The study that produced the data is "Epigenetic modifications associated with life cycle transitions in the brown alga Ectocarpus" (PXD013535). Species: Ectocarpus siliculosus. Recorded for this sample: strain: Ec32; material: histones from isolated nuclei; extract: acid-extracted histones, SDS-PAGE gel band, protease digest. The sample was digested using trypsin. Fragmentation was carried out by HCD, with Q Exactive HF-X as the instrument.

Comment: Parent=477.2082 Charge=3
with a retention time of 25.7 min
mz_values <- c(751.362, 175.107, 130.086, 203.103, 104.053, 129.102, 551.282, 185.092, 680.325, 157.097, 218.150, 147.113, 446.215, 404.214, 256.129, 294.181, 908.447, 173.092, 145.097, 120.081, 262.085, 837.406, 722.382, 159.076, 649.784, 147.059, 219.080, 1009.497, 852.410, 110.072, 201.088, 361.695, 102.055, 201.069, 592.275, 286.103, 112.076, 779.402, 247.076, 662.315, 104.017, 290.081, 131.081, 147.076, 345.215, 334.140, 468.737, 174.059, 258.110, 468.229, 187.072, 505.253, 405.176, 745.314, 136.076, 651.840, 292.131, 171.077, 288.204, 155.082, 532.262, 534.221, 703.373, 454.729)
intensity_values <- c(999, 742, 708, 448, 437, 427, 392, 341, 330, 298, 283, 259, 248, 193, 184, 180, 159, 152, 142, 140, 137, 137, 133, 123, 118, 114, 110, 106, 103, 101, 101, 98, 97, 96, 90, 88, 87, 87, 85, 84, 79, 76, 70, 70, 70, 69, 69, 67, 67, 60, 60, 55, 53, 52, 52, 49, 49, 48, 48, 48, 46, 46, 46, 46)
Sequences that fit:
1. MDC(pam)TADGNKEFK [90%]
Explained intensity: 34% | Cleavages seen: 8 of 11 | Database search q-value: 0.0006 | Protein match: protein disulfide-isomerase (Pdi5, D8LG24) | Residues: 92-103 | Taxon: Ectocarpus siliculosus | Order not shown by the fragments: G7-E10
Annotation:
ion	m/z
y1	147.113
y2	294.181
y6	722.382
y6^2+	361.695
y7	837.406
y8	908.447
y8^2+	454.729
y9	1009.497
y9^2+	505.253
y10^2+	592.275
y11^2+	649.784
b2	247.076
y1-18	129.102
y1-17	130.086
y8-17^2+	446.215
a2	219.080
imm E	102.055
imm M	104.053
imm F	120.081